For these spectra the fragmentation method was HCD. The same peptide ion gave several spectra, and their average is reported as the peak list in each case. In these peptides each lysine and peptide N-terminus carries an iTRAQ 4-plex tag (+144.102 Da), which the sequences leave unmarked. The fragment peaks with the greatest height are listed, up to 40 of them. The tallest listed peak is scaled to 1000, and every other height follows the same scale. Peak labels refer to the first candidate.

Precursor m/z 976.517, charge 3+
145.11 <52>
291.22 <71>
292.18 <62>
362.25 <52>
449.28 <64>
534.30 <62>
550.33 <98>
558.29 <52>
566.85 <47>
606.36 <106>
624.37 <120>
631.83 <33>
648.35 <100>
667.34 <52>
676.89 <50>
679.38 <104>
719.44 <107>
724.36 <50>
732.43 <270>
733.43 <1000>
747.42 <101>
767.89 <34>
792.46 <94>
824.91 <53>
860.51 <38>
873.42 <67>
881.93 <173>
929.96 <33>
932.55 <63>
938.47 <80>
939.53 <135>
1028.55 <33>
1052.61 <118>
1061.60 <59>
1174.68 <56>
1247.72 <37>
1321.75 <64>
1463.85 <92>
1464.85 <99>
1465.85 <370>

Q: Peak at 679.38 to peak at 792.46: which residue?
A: For a gap of 113.08, the match is leucine or isoleucine (L/I), with residue mass 113.08.

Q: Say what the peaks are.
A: 291.22: y1 +K; 362.25: y2 +A; 449.28: y3 +S; 550.33: y4 +T; 679.38: y5 +E; 792.46: y6 +I; 939.53: y7 +F; 1052.61: y8 +L; 1028.55: b8; 558.29: b9^2 +S; 631.83: b10^2 +F; 667.34: b11^2 +A; 724.36: b12^2 +N; 767.89: b13^2 +S; 824.91: b14^2 +N; 881.93: b15^2 +N; 938.47: b16^2 +I; 873.42: b15-NH3^2; 929.96: b16-NH3^2; 145.11: intact tag

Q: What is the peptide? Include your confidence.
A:
1. AVDRELAESFANSNNILFIETSAK	confident

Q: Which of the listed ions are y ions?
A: y1, y2, y3, y4, y5, y6, y7 and y8.

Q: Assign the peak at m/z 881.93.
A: Peak at m/z 881.93, assigned b15^2: the first 15 residues (AVDRELAESFANSNN), charge 2+.